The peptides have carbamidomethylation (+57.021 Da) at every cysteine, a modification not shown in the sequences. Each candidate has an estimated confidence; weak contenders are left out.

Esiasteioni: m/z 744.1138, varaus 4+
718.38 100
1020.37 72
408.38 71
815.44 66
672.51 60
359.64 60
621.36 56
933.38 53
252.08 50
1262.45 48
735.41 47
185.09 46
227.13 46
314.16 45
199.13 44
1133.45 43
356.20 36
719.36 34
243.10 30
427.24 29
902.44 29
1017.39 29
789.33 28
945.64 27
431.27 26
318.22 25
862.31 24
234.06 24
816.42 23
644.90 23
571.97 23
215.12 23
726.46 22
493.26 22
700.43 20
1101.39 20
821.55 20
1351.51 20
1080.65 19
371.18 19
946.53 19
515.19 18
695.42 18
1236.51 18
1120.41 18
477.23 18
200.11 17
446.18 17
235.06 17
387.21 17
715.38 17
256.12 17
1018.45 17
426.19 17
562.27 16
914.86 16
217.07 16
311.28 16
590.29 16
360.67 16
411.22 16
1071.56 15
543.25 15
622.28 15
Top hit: HNIAGTTHSGAEK(+8.01)DVDVSEDSPPPLPER(+10.01) (prob. 99%)
Precursor mass error: +1.0 ppm | Explained intensity: 42% | Bond coverage: 13 of 27 | Taxon: Homo sapiens | Residues whose order the peaks leave open: H1-N2, I3-G5, H8-D16, V17-S18, P24-L25
Fragment annotation:
y6	718.38
y7²⁺	408.38
y7	815.44
y6²⁺	359.64
y5	621.36
b2	252.08
y1	185.09
y2	314.16
y6 iso1	719.36
y8	902.44
y9	1017.39
b2-H2O	234.06
y7 iso1	816.42
b5	493.26
y6-H2O	700.43
b16²⁺	821.55
b7	695.42
y9 iso1	1018.45
b18²⁺	914.86
y5²⁺	311.28
y3	411.22
y5 iso1	622.28

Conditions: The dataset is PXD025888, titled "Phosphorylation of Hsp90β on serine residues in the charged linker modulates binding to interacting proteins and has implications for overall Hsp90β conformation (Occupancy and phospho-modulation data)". Sample origin: Homo sapiens. Note that the instrument was Orbitrap Fusion. Fragments were measured at unit resolution, so match them within 0.5 m/z.